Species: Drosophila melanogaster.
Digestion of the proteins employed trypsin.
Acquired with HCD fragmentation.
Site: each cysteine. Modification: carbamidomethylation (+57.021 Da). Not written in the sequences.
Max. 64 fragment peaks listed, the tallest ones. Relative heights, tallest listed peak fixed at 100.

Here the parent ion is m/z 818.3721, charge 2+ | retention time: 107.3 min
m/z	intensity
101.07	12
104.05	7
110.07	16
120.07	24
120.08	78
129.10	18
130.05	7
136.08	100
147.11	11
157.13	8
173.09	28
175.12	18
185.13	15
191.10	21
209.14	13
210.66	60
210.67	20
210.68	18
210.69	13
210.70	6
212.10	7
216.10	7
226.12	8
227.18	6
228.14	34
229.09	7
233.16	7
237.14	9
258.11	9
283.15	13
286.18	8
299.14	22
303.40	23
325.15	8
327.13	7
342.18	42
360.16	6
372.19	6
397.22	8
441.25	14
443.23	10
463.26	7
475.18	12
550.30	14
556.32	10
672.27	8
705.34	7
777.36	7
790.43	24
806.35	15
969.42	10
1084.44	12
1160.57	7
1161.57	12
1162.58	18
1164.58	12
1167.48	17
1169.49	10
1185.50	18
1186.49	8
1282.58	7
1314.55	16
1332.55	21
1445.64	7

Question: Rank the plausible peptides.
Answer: YYENVHYDTFLAT (99%)

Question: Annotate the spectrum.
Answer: y1 at 120.07, y2 at 191.10, b2 at 327.13, b6 at 806.35, b7 at 969.42, b8 at 1084.44, b9 at 1185.50, b10 at 1332.55, b11 at 1445.64, y2-H2O at 173.09, y3-H2O at 286.18, b9-H2O at 1167.48, b10-H2O at 1314.55, a2 at 299.14, internal LA-CO at 157.13, internal LA at 185.13, internal VH-CO at 209.14, internal VH at 237.14, H immonium at 110.07, F immonium at 120.08, Y immonium at 136.08